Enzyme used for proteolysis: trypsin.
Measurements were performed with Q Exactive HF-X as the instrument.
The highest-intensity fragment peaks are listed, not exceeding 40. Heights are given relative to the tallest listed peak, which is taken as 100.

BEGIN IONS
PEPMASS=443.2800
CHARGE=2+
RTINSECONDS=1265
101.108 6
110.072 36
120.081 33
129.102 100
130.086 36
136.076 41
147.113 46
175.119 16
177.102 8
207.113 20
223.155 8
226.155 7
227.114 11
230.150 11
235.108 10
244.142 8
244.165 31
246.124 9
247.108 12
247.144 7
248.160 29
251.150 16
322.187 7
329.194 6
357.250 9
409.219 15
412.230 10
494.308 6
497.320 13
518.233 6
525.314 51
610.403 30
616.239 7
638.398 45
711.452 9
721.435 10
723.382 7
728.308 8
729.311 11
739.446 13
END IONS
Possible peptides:
1. SRPAIITK, 99%
Mods: none
Chemical formula: C39H72N12O11
Theoretical neutral mass: 884.5444 Da
Neutral mass: 884.545 Da
Order not fixed by the main ion series: S1-R2, P3-A4
Interpreted peaks: y_1-H2O at 129.102 | b_5 at 525.314 | y_1 at 147.113 | b_6 at 638.398 | y_1-NH3 at 130.086 | a_6 at 610.403 | y_2 at 248.160 | b_7 at 739.446 | a_5 at 497.320 | b_2-NH3 at 227.114 | y_2-H2O at 230.150 | b_7-H2O at 721.435 | b_4 at 412.230 | a_7 at 711.452 | b_2 at 244.142 | imm(K) at 101.108